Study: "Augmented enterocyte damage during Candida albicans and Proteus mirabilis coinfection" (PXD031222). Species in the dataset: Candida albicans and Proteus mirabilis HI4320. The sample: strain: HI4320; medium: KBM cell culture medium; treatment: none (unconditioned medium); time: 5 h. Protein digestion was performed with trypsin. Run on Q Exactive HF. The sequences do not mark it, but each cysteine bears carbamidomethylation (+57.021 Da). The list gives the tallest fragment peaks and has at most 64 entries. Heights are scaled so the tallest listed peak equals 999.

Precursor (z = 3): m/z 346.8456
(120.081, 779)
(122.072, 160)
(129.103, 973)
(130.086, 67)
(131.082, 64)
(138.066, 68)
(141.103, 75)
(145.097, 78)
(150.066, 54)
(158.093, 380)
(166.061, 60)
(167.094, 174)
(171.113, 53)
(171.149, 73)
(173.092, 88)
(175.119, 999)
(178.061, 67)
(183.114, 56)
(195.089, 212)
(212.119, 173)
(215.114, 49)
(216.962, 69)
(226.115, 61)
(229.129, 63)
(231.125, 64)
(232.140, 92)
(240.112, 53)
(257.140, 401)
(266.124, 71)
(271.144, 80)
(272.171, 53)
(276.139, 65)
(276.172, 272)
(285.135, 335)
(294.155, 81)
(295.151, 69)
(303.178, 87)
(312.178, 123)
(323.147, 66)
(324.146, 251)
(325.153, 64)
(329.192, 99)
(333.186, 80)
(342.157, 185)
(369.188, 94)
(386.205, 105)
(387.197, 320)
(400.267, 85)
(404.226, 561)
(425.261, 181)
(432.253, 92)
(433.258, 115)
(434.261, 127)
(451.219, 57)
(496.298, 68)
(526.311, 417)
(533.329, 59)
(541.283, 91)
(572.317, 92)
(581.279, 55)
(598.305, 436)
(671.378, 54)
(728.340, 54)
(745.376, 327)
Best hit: GVHFGHQTR - 0.99
Formula: C45H67N17O12 | Calculated monoisotopic mass: 1037.5155 Da | Protein match: Small ribosomal subunit protein uS2 (rpsB, B4F2D3) | Organism: Proteus mirabilis | Observed mass: 1037.515 Da | Cleavage: one end was not made by the enzyme | Stretches of unproven order: G1-H3
Identified fragments: 120.081 [imm. F] | 129.103 [a2] | 158.093 [y1-NH3] | 167.094 [internal GH-CO] | 175.119 [y1] | 195.089 [internal GH] | 257.140 [internal HF-CO] | 266.124 [internal HQ] | 271.144 [y4++] | 276.172 [y2] | 285.135 [internal HF] | 294.155 [b3] | 323.147 [internal GHQ] | 342.157 [internal HFG] | 387.197 [y3-NH3] | 404.226 [y3] | 541.283 [y4] | 581.279 [y5-NH3] | 598.305 [y5] | 728.340 [y6-NH3] | 745.376 [y6]